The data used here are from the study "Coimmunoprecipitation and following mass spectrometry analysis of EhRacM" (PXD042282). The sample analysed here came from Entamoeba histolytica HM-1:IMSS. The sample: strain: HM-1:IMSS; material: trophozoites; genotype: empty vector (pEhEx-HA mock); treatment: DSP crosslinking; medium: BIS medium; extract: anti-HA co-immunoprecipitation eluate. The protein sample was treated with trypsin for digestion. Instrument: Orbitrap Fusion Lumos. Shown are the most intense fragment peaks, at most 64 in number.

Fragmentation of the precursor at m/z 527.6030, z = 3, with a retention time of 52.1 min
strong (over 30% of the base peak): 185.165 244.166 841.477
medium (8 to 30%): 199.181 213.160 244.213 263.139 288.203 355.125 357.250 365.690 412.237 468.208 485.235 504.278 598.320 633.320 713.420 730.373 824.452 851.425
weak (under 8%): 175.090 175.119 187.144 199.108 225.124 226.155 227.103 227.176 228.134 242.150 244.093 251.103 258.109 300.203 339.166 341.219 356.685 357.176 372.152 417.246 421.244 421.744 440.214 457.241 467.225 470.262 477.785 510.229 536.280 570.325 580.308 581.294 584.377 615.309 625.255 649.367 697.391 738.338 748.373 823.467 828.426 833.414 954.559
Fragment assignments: 175.12: y1+; 199.18: a2+; 227.18: b2+; 288.20: y2+; 356.69: y6-H2O++; 357.18: y6-NH3++; 365.69: y6++; 417.25: y3+; 504.28: y4+; 536.28: b5+; 615.31: y5-H2O+; 633.32: y5+; 649.37: b6+; 730.37: y6+; 833.41: b8-H2O+; 851.43: b8+
Candidates, best first:
- LLDHGLSDPESEIR (99%)
Modified residues: none
Chemical formula: C67H109N19O25
Calculated mass: 1579.7842 Da
Share of listed intensity explained: 22%
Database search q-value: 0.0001
Order not fixed by the main ion series: D3-G5, S7-D8
Apparently also in the isolation window: VIQENLLPK [z=2] - 213.16: b2+; 244.17: y2+; 341.22: b3+; 357.25: y3+; 470.26: b4+; 584.38: y5+; 697.39: b6+; 713.42: y6+; 841.48: y7+; 954.56: y8+